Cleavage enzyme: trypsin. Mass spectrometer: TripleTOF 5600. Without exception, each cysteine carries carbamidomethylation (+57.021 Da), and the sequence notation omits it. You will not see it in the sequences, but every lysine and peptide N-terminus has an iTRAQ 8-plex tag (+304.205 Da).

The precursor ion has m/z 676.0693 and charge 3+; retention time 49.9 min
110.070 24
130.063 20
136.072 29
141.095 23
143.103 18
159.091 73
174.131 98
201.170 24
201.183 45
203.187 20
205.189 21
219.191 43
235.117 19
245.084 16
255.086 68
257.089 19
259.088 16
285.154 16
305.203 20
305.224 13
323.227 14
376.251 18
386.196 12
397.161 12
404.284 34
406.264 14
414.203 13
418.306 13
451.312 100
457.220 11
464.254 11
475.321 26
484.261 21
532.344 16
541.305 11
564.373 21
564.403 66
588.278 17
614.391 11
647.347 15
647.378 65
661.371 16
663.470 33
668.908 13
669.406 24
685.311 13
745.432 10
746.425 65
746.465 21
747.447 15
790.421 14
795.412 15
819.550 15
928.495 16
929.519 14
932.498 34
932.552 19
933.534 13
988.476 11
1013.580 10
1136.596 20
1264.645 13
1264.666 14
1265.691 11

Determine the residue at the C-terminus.
Lysine [K].

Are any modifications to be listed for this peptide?
No, none to report.

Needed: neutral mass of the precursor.
2025.186 Da [(m/z − 1.00728) × 3].

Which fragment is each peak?
159.09 = imm. W; 285.15 = int. GAGV; 404.28 = b1+; 451.31 = y1+; 475.32 = b2+; 532.34 = b3+; 564.40 = y2+; 647.38 = b4+; 663.47 = y3+; 746.43 = b5+; 819.55 = y5+; 932.50 = b6+; 1136.60 = b8+; 1264.67 = b10+

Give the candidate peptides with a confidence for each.
VAGDVWFGAGVVLK
Confidence: 0.99
Other candidates: nothing close

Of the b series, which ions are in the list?
b1, b2, b3, b4, b5, b6, b8 and b10.

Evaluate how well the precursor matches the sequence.
By calculation the m/z is 676.0697, which means an error of -0.6 ppm.

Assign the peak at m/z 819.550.
m/z 819.550 is due to y5+, that is, the last 5 residues (GVVLK), charge 1+.

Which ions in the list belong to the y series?
y1, y2, y3 and y5.